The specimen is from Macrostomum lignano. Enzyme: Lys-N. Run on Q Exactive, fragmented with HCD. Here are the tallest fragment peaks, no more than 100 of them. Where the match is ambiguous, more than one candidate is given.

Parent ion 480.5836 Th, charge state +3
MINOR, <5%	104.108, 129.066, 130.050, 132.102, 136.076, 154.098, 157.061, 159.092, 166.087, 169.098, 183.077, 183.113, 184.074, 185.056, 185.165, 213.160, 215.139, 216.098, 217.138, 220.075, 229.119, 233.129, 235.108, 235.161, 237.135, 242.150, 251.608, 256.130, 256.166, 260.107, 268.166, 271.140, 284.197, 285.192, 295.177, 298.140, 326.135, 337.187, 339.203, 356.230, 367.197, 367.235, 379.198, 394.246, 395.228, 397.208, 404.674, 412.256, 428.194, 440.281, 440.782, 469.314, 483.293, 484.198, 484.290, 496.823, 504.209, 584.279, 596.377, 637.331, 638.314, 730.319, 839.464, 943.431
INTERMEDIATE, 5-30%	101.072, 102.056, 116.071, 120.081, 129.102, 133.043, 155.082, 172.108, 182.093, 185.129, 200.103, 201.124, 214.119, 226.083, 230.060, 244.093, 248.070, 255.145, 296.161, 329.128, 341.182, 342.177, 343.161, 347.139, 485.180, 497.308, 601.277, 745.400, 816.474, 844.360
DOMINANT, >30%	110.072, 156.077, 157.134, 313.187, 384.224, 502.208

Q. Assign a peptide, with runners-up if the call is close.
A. AIQAIVNEVC(cam)SVH
Chance of being right: 99%

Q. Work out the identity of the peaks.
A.
- y1, 156.077
- y2, 255.145
- y3, 342.177
- y4, 502.208
- y4++, 251.608
- y5, 601.277
- y6, 730.319
- y7, 844.360
- y8, 943.431
- b2, 185.129
- b3, 313.187
- b4, 384.224
- b5, 497.308
- b6, 596.377
- b8, 839.464
- y2-H2O, 237.135
- y4-H2O, 484.198
- b3-H2O, 295.177
- b3-NH3, 296.161
- b4-NH3, 367.197
- a2, 157.134
- a3, 285.192
- a4, 356.230
- a5, 469.314
- QA-CO internal, 172.108
- IV-CO internal, 185.165
- QA internal, 200.103
- EV-CO internal, 201.124
- IV internal, 213.160
- VN internal, 214.119
- NE-CO internal, 216.098
- C(cam)S-CO internal, 220.075
- NE-H2O internal, 226.083
- EV internal, 229.119
- C(cam)S-H2O internal, 230.060
- IQ internal, 242.150
- NE internal, 244.093
- C(cam)S internal, 248.070
- VC(cam) internal, 260.107
- AIV internal, 284.197
- VC(cam)S-H2O internal, 329.128
- VNE internal, 343.161
- VC(cam)S internal, 347.139
- QAIV internal, 412.256
- imm. Q, 101.072
- imm. E, 102.056
- imm. H, 110.072
- imm. C(cam), 133.043

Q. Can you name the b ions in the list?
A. b2, b3, b4, b5, b6 and b8.

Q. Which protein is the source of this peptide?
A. ATP-dependent DNA helicase (A0A1I8H8S6), residues 2605 to 2617; number of other genes with the same peptide: 3.